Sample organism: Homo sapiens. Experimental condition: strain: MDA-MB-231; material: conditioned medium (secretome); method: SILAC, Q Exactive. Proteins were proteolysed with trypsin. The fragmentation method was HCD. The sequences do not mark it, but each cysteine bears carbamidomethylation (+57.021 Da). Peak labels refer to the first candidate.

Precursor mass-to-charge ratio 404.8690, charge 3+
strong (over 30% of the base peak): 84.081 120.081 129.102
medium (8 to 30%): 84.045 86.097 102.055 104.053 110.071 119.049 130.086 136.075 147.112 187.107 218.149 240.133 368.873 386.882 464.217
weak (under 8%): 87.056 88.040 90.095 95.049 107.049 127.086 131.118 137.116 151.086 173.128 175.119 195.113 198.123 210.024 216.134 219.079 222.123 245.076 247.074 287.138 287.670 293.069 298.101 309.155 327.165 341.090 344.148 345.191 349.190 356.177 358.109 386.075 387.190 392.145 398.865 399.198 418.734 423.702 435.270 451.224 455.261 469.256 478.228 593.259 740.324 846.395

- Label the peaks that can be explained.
  y1-H2O 129.102
immonium K-NH3 84.081
immonium F 120.081
y1-NH3 130.086
y1 147.112
immonium E-H2O 84.045
a1 102.055
immonium M 104.053
y2 218.149
y4 464.217
b2-H2O 240.133
y6 740.324
y5 593.259
precursor-H2O+++ M+1 399.198
precursor-H2O+++ 398.865
y3 349.190
b7-H2O++ 423.702
y8++ 478.228
b7-H2O 846.395
immonium D 88.040
b3-H2O 327.165
int(FED) 392.145
b4-H2O 455.261

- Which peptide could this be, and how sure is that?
  - EKSKFEDMAK, 95%

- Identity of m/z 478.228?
  The peak at m/z 478.228 is y8++: the last 8 residues (SKFEDMAK), charge 2+.